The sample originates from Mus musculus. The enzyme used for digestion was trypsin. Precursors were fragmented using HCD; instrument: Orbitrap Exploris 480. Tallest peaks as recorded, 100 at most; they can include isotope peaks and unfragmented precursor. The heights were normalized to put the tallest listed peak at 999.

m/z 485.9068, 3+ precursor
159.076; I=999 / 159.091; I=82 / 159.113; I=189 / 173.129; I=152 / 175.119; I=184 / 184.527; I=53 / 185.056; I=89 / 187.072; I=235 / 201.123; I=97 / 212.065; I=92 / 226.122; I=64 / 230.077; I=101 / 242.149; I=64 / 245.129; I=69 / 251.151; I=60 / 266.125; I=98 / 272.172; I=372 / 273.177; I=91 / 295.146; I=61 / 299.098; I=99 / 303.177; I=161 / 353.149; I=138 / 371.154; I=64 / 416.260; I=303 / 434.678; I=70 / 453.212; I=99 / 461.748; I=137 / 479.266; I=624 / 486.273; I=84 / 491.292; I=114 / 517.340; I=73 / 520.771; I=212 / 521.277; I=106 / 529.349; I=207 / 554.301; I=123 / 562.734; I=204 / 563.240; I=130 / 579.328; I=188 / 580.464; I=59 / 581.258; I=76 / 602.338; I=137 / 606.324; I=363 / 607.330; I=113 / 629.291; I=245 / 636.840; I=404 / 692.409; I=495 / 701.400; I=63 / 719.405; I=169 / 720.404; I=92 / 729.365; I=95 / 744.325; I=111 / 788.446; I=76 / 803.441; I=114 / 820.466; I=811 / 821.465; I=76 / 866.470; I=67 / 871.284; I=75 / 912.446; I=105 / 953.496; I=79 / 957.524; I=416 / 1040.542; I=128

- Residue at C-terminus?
  Lysine, i.e. K.

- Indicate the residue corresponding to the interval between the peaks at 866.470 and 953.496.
  The residue mass of serine (S) is 87.032, which matches the gap of 87.026.

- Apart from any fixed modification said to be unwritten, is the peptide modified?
  No, none to report.

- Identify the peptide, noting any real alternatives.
  DNSVSSFLDSTRK, near certain

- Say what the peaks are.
  606.324 y5, 520.771 y9++, 719.405 y6, 1040.542 y9, 491.292 y4, 607.330 y5 M+1, 521.277 y9++ M+1, 230.077 b2, 299.098 b3-H2O, 212.065 b2-H2O, 720.404 y6 M+1, 953.496 y8, 866.470 y7, 701.400 y6-H2O, 295.146 y5-NH3++

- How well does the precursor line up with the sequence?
  Error in ppm: -1.1 (calculated m/z 485.9073).

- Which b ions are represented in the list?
  b2.